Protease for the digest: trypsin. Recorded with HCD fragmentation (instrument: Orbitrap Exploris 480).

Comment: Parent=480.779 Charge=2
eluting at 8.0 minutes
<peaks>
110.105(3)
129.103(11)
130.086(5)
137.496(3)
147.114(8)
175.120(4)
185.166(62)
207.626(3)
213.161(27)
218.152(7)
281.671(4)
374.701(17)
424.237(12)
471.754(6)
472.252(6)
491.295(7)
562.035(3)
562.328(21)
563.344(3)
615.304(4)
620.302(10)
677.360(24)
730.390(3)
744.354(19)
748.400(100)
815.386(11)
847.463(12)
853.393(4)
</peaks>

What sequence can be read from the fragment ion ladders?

The precursor at m/z 480.779 with charge 2+ has a neutral mass of 959.543 Da.

y series (read from the C-terminus; start 19.018, water plus a proton):
y1 147.114: +128.096 = K
y 491.295: +344.181 = residues left unassigned
y 562.328: +71.033 = A
y 677.360: +115.032 = D
y 748.400: +71.040 = A
y 847.463: +99.063 = V
End of the y ladder to MH+: 113.09 = L/I

Result: LVADA[344.181 Da]K, incomplete where a mass is shown. L is written for L/I.

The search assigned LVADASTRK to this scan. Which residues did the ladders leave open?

344.181 Da is STR, whose residues add up to 344.181.
The whole peptide comes to 959.540 Da, against 959.543 measured.

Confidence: 99%
Ions assigned: 748.400 (y7), 185.166 (a2), 213.161 (b2), 677.360 (y6), 562.328 (y5), 374.701 (y7^2), 424.237 (y8^2), 847.463 (y8), 129.103 (y1-H2O), 147.114 (y1), 491.295 (y4), 130.086 (y1-NH3), 281.671 (y5^2), 730.390 (y7-H2O)